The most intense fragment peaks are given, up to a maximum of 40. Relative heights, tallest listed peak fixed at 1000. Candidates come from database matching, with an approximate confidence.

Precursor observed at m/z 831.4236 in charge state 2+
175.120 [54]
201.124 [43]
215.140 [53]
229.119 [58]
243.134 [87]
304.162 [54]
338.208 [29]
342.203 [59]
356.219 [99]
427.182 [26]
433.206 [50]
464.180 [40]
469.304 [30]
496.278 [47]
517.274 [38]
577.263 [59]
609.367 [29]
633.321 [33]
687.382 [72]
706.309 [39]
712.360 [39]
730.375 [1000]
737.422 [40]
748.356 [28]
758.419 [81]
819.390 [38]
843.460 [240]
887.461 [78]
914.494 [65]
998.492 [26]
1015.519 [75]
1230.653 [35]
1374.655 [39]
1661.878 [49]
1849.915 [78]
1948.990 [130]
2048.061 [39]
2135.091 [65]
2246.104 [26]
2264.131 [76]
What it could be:
* EILIQC(+47.98)ALPSLEER | probable
Modifications: trioxidation on C6 | Precursor error: -0.9 ppm | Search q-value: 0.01 | Species: Sordaria macrospora | Precursor neutral mass: 1660.833 Da
Explained peaks: 175.120 is y1 | 304.162 is y2 | 433.206 is y3 | 633.321 is y5 | 730.375 is y6 | 843.460 is y7 | 914.494 is y8 | 243.134 is b2 | 356.219 is b3 | 469.304 is b4 | 748.356 is b6 | 819.390 is b7 | 712.360 is y6-H2O | 338.208 is b3-H2O | 215.140 is a2 | 201.124 is SL internal | 464.180 is IQC(+47.98)A internal

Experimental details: Biological source: Sordaria macrospora. Sample conditions: material: mycelium; medium: Sordaria Westergaard's medium with 50 nM biotin and 40 mg/L arginine; time: 4 days growth; treatment: biotin boost 10 µM, 30 min; extract: biotin affinity purification (Strep-Tactin). Proteolytic enzyme: trypsin. Data were collected on Q Exactive HF. Multiply charged fragments may be listed at their singly charged m/z, since the data were charge-deconvoluted.